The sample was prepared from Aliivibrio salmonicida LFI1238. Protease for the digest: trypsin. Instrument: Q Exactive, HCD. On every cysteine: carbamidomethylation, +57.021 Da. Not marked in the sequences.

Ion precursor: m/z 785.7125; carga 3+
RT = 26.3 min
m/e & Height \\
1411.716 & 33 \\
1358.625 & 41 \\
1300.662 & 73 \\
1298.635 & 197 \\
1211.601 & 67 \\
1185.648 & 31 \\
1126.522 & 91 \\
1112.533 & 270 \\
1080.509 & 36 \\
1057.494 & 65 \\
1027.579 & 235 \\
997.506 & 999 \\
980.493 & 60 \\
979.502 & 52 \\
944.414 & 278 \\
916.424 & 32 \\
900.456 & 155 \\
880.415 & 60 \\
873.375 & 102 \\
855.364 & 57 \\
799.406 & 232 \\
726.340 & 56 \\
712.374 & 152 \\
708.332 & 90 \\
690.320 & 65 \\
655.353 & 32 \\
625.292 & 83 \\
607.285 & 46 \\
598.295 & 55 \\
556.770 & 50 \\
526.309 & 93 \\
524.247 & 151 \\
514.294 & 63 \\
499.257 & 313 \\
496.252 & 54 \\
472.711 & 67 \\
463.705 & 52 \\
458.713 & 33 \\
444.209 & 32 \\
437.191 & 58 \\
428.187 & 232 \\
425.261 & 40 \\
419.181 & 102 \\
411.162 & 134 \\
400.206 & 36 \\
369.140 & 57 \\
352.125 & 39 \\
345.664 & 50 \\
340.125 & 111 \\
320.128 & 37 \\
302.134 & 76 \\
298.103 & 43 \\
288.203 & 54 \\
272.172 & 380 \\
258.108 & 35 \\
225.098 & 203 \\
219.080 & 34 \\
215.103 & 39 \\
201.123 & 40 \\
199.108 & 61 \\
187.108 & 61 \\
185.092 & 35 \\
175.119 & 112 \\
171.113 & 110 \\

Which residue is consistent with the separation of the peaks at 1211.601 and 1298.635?
Difference 87.034, in line with serine (S) (residue mass 87.032).

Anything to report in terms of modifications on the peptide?
Yes, the peptide has oxidation on M8.

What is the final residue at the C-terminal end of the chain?
R, arginine.

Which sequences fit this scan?
SHDALTTM[+15.9949]ALSVDPTSGETHLR (confidence 99%)

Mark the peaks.
171.113: PT-CO internal; 175.119: y1; 187.108: SV internal; 199.108: PT internal; 201.123: LS internal; 215.103: VD internal; 219.080: M[+15.9949]A internal; 225.098: b2; 288.203: y2; 302.134: SVD internal; 320.128: TM[+15.9949]A internal; 340.125: b3; 400.206: y7++; 411.162: b4; 425.261: y3; 428.187: b8-H2O++; 437.191: b8++; 463.705: b9-H2O++; 472.711: b9++; 496.252: a5; 499.257: y9++; 524.247: b5; 526.309: y4; 556.770: y10++; 607.285: b6-H2O; 625.292: b6; 655.353: y5; 708.332: b7-H2O; 712.374: y6; 726.340: b7; 799.406: y7; 855.364: b8-H2O; 873.375: b8; 880.415: b9-CH4SO; 900.456: y8; 916.424: a9; 944.414: b9; 979.502: y9-H2O; 997.506: y9; 1057.494: b10; 1112.533: y10; 1126.522: b11-H2O; 1211.601: y11; 1298.635: y12; 1358.625: b13; 1411.716: y13

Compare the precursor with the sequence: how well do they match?
Against the calculated m/z of 785.7130, the error is -0.7 ppm.

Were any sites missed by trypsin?
Missed sites: 0.